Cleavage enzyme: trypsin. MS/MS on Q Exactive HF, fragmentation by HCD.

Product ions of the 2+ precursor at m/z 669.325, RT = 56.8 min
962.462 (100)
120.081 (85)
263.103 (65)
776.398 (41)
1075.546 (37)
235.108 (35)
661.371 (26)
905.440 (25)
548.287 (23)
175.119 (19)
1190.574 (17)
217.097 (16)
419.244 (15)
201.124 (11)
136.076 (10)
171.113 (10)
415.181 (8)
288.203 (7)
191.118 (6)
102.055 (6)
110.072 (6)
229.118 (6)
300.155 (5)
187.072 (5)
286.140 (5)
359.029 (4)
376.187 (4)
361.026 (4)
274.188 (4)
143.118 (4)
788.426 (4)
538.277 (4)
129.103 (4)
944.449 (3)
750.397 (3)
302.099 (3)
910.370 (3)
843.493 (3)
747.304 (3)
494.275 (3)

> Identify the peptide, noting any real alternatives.
#1 FDLGEDIEMLR | 0.99

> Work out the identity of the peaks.
102.055 immonium E
120.081 immonium F
143.118 internal LG-28
171.113 internal LG
175.119 y1
187.072 internal GE
201.124 internal DL-28
229.118 internal DL
235.108 a2
263.103 b2
286.140 internal DLG
288.203 y2
300.155 internal LGE
302.099 internal GED
376.187 b3
415.181 internal DLGE
419.244 y3
538.277 y9(2+)
548.287 y4
661.371 y5
776.398 y6
905.440 y7
944.449 y8-18
962.462 y8
1075.546 y9
1190.574 y10

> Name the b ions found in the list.
b2 and b3.

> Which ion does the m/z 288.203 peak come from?
m/z: 288.203 | Ion: y2 | Description: the last 2 residues (LR), charge 1+

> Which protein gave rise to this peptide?
Isovaleryl-CoA dehydrogenase, mitochondrial (ivd1, Q0KFA2), residues 9 to 19 (not unique: other genes encoding it, 1).

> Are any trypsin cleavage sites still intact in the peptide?
None.